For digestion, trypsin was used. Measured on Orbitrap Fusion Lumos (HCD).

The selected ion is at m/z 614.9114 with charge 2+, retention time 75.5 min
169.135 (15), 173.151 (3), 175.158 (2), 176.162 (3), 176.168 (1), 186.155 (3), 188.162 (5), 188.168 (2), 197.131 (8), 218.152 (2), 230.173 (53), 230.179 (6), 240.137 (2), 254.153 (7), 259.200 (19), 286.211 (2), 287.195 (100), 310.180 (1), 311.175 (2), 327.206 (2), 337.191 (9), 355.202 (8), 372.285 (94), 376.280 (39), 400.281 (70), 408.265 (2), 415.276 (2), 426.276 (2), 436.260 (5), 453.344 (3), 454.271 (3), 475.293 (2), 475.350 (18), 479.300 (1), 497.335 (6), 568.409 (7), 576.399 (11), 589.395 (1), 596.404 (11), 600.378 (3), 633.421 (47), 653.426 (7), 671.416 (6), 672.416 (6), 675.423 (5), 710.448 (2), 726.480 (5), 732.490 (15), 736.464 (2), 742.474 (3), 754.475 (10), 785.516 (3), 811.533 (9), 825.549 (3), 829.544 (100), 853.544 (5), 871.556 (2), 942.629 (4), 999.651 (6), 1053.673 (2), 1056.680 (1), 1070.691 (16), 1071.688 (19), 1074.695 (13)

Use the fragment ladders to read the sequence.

Precursor m/z 614.9114, charge 2+, neutral mass 1227.808 Da.

Stepping through the y ions from the C-terminus, beginning from water plus a proton (19.018):
y1 376.280: +357.262 = K(+229.16)
y2 475.350: +99.070 = V
y3 576.399: +101.049 = T
y4 633.421: +57.022 = G
y5 732.490: +99.069 = V
y6 829.544: +97.054 = P
y7 942.629: +113.085 = L/I
MH+ minus the last y ion: 286.19 = G with the terminal +229.16

b ladder, starting at 1.007 for a proton, read from the N-terminus:
b1 287.195: +286.188 = G with the terminal +229.16
b2 400.281: +113.086 = L/I
b3 497.335: +97.054 = P
b4 596.404: +99.069 = V
b5 653.426: +57.022 = G
b6 754.475: +101.049 = T
b7 853.544: +99.069 = V
Gap between the last b ion and the whole peptide (MH+, less water): 357.26 = K(+229.16)

The assignment is [TMT6plex]-GIPVGTVK[TMT6plex], and calculation gives its mass as 1227.796 Da. The mass differences alone cannot distinguish L from I.

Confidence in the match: 0.99
Identified fragments: 169.135 (internal PV-CO); 197.131 (internal PV); 230.173 (tag ion); 254.153 (internal PVG); 259.200 (a1); 287.195 (b1); 355.202 (internal PVGT); 372.285 (a2); 376.280 (y1); 400.281 (b2); 415.276 (y6++); 454.271 (internal PVGTV); 475.350 (y2); 497.335 (b3); 568.409 (a4); 576.399 (y3); 596.404 (b4); 633.421 (y4); 653.426 (b5); 726.480 (a6); 732.490 (y5); 736.464 (b6-H2O); 754.475 (b6); 811.533 (y6-H2O); 825.549 (a7); 829.544 (y6); 853.544 (b7); 942.629 (y7)